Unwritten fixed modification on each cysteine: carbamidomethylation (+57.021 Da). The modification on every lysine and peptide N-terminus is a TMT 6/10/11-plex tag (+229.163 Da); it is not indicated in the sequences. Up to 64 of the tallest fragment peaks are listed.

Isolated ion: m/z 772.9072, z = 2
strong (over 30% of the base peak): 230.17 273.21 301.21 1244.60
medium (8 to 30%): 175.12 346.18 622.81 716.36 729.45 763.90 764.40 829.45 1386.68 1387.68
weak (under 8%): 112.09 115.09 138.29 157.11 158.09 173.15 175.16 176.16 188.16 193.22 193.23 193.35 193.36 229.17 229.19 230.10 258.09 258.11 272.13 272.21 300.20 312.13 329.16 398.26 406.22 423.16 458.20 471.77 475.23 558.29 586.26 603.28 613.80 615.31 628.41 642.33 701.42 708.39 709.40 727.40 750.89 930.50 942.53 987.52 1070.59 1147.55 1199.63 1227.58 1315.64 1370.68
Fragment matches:
b1 301.21
y11 1244.60
cleaved tag 230.17
a1 273.21
y3 346.18
y11++ 622.81
p-NH3++ 764.40
y1 175.12
b6 829.45
b5 716.36
p-H2O++ 763.90
b7 942.53
y9 987.52
b9 1199.63
b8 1070.59
y5 603.28
y10 1147.55
y4 475.23
y3-NH3 329.16
internal-PC 258.09
y2-NH3 272.13
y1-NH3 158.09
b11 1370.68
y11-NH3 1227.58
internal-PC-CO 230.10
imm R-NH3 112.09
b3 558.29
y5-NH3 586.26
y8 930.50
y4-NH3 458.20
b4 615.31
internal-PCGTLL 642.33
internal-QE 258.11
y11-H2O++ 613.80
y1-H2O 157.11
b2 398.26
Candidates:
1) APCGTLLQEGNR - very strong, 99%
Molecular formula: C61[13C]4H110N19[15N]O21S | Calculated monoisotopic mass: 1543.7980 Da | Intensity explained: 82% | Backbone bonds with an ion: 10 of 11 | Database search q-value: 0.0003 | Precursor neutral mass: 1543.800 Da | Termini: one end was not made by the enzyme | Order not fixed by the main ion series: G10-N11

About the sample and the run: The sample under study is from Oceanidesulfovibrio marinus. Experimental condition: run type: fraction series; strain: CS1; material: cells. enzyme=trypsin. Instrument and fragmentation method: Q Exactive Plus, HCD.